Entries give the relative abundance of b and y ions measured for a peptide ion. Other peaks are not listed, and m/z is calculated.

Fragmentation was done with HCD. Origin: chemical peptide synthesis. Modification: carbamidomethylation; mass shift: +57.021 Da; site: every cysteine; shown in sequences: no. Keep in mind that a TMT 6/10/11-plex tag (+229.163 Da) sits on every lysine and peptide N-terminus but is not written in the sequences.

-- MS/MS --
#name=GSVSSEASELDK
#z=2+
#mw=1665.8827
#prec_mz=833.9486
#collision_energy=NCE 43
ProductMz intensity Annotation
=============================
287.192   350       b1+
374.224   820       b2+
376.276   1000      y1+
473.292   340       b3+
491.303   170       y2+
560.324   300       b4+
604.387   130       y3+
647.356   190       b5+
733.429   50        y4+
776.399   320       b6+
820.461   70        y5+
847.436   150       b7+
891.498   40        y6+
934.468   90        b8+
1020.541  20        y7+
1063.510  70        b9+
1107.573  20        y8+
1176.595  20        b10+
1194.605  30        y9+
1291.621  30        b11+

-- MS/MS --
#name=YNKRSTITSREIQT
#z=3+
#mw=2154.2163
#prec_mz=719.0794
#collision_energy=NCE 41
ProductMz intensity Annotation
=============================
120.066   381       y1+
248.124   190       y2+
393.234   524       b1+
432.771   95        b3++
507.276   286       b2+
510.821   381       b4++
554.337   95        b5++
646.352   286       y5+
661.403   143       b7++
711.927   190       b8++
755.443   428       b9++
824.981   1000      y12++
834.432   286       y7+
947.516   381       y8+
1048.563  286       y9+
1135.595  476       y10+

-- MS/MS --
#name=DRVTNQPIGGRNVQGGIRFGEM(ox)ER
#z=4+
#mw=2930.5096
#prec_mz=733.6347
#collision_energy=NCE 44
ProductMz intensity Annotation
=============================
175.119   1000      y1+
251.153   140       b2++
304.162   200       y2+
345.197   210       b1+
351.211   20        b4++
408.232   160       b5++
472.262   400       b6++
475.270   30        b11+++
501.298   70        b2+
520.788   240       b7++
577.330   120       b8++
588.994   20        b14+++
605.841   80        b9++
627.008   70        b16+++
634.351   60        b10++
664.703   20        b17+++
701.414   30        b4+
706.360   30        y19+++
712.402   40        b11++
716.736   30        b18+++
769.423   30        b12++
784.766   30        b20+++
815.457   110       b5+
818.958   20        b13++
827.781   30        b21+++
940.008   50        b16++
943.516   80        b6+
946.481   30        y17++
996.550   60        b17++